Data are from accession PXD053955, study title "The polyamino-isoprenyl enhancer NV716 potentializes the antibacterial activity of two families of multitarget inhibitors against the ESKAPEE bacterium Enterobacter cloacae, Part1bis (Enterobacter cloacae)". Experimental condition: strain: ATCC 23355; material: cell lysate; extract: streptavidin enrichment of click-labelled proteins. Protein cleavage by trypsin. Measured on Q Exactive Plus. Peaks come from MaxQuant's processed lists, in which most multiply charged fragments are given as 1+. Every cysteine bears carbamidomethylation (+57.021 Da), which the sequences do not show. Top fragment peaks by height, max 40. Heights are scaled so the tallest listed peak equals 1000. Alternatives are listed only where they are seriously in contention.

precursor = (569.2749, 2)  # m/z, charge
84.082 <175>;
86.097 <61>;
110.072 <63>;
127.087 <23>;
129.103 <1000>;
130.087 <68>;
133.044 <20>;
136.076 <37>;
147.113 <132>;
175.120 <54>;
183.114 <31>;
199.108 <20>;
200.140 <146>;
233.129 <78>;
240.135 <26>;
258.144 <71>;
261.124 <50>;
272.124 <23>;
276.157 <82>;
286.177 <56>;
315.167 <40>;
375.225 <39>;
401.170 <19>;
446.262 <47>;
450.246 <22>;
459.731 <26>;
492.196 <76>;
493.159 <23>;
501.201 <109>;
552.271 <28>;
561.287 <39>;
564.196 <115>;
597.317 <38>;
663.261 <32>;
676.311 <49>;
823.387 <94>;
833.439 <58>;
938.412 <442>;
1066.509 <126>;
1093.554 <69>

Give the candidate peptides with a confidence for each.
- AKDFDDAVEK (firm)

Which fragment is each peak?
84.082 imm K-NH3
129.103 y1-H2O+
130.087 y1-NH3+
147.113 y1+
183.114 b2-NH3+
200.140 b2+
258.144 y2-H2O+
276.157 y2+
315.167 b3+
375.225 y3+
401.170 int DDAV
446.262 y4+
493.159 int DFDD
561.287 y5+
676.311 y6+
823.387 y7+
938.412 y8+
1066.509 y9+

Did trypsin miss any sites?
The peptide has 1, after K2.

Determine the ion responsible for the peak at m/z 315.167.
Ion b3+ is the peak at m/z 315.167: the first 3 residues (AKD), charge 1+.